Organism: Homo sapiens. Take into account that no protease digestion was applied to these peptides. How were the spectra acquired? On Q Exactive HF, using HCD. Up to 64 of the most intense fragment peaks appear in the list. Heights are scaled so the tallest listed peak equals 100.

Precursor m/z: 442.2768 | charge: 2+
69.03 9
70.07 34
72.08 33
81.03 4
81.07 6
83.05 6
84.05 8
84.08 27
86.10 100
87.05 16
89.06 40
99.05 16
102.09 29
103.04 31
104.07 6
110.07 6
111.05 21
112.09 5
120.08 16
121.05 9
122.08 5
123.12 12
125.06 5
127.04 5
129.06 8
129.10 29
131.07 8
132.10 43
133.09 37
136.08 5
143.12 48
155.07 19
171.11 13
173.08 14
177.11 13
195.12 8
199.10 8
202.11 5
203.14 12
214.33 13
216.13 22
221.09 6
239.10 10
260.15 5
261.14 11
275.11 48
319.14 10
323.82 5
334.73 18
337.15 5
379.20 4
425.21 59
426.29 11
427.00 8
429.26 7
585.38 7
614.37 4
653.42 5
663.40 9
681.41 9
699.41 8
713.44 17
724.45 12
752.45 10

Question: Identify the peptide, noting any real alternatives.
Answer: GLVRPGTAL
Certainty: fairly confident

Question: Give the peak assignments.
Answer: 132.10 is y1+, 203.14 is y2+, 614.37 is y6+, 713.44 is y7+, 171.11 is b2+, 426.29 is b4+, 681.41 is b7+, 752.45 is b8+, 663.40 is b7-H2O+, 143.12 is a2+, 653.42 is a7+, 724.45 is a8+, 70.07 is immonium P, 72.08 is immonium V, 86.10 is immonium L/I, 112.09 is immonium R-NH3

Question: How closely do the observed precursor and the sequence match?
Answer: Theoretical m/z = 442.2716, thus error = +11.7 ppm.

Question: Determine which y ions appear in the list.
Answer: y1, y2, y6 and y7.

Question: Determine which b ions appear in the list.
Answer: b2, b4, b7 and b8.

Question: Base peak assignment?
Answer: It is immonium L/I at m/z 86.10: the immonium ion of leucine or isoleucine.